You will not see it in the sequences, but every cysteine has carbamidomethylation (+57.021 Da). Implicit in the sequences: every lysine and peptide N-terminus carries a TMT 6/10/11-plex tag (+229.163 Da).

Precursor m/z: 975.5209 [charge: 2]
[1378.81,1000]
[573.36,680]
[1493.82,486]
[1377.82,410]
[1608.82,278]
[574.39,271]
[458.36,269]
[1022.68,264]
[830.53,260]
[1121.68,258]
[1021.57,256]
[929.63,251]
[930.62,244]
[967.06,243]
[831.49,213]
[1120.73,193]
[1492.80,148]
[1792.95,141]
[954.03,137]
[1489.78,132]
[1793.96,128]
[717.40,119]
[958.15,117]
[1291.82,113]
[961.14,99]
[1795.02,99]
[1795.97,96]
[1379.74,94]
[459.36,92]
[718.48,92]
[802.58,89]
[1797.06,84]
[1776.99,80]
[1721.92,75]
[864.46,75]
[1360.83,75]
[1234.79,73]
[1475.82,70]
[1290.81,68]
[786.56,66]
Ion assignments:
b2+: 458.36
b2+ M+1: 459.36
b3+: 573.36
b3+ M+1: 574.39
b5+: 717.40
a6+: 802.58
b6+: 830.53
b7+: 929.63
y10+: 1021.57
y11+: 1120.73
y13+: 1290.81
y14-NH3+: 1360.83
y14+: 1377.82
y15-NH3+: 1475.82
y15+: 1492.80
What it could be:
1. LDDSGIVGTSSQVSSLR (prob. 90%)
Theoretical neutral mass: 1949.0268 Da | Explained intensity: 41% | Cleavages seen: 6 of 16 | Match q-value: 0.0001 | Protein match: Isoform 2 of Protein FAM221A (FAM221A, A4D161-2) | Position in protein: 207-223 | Neutral mass: 1949.027 Da | Stretches of unproven order: L1-D2, G8-R17

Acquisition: Sampled organism(s): Homo sapiens. Sample details: run type: fraction series; strain: Jurkat; material: cells; health: T-cell acute lymphoblastic leukemia cell line; time: 4 hours; tmt channels: vehicle (DMSO) x3, ALV1 1 µM, ALV2 1 µM; fraction: 14. The proteins were cleaved with trypsin. Which instrument and fragmentation? Orbitrap Fusion Lumos and CID. Fragment tolerance: 0.5 m/z.